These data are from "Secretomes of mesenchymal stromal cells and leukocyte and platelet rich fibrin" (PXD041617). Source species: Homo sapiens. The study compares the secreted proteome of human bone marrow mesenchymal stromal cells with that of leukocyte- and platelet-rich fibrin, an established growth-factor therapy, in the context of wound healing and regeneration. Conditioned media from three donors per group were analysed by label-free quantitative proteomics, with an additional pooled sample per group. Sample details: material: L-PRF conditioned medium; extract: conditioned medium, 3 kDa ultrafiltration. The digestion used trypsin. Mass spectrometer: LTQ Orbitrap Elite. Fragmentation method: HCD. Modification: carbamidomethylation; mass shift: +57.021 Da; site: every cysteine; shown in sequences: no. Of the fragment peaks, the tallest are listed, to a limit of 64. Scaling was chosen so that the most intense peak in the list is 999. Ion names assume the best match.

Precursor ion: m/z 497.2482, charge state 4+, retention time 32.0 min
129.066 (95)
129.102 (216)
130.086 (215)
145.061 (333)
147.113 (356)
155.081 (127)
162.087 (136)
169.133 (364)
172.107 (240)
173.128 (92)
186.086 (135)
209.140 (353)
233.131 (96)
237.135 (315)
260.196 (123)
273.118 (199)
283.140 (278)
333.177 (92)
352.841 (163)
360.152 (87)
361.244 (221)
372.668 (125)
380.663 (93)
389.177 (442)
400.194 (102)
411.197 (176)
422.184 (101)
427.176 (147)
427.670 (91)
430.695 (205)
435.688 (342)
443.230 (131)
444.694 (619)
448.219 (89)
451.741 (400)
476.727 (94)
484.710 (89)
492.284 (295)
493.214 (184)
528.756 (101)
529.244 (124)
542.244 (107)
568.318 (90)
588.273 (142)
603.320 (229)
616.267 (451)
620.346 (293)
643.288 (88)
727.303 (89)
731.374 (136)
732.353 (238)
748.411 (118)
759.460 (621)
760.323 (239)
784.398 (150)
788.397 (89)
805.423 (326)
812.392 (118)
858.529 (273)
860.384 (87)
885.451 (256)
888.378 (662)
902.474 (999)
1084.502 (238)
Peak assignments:
147.11,y1
260.20,y2
361.24,y3
492.28,y4
620.35,y5
805.42,y7
902.47,y8
451.74,y8²⁺
145.06,b2
273.12,b3
360.15,b4
760.32,b7
380.66,b7²⁺
888.38,b8
444.69,b8²⁺
1084.50,b10
129.10,y1-H2O
130.09,y1-NH3
603.32,y5-NH3
731.37,y6-NH3
788.40,y7-NH3
885.45,y8-NH3
443.23,y8-NH3²⁺
435.69,b8-H2O²⁺
484.71,b9-NH3²⁺
860.38,a8
155.08,internal-PG
186.09,internal-GQ
283.14,internal-PGQ
400.19,internal-DRQ
411.20,internal-PGQQ
643.29,internal-PGQQMT
ID: SGQSEDRQPVPGQQMTLK
Estimated confidence: secure, 99%
Formula: C81H136N26O30S
Monoisotopic mass: 1984.9636 Da
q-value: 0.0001
From protein: Complement C3 (C3, P01024)
Protein's organism: Homo sapiens
Neutral mass: 1984.964 Da
Stretches of unproven order: S1-G2, E5-R7, P9-V10, G12-Q13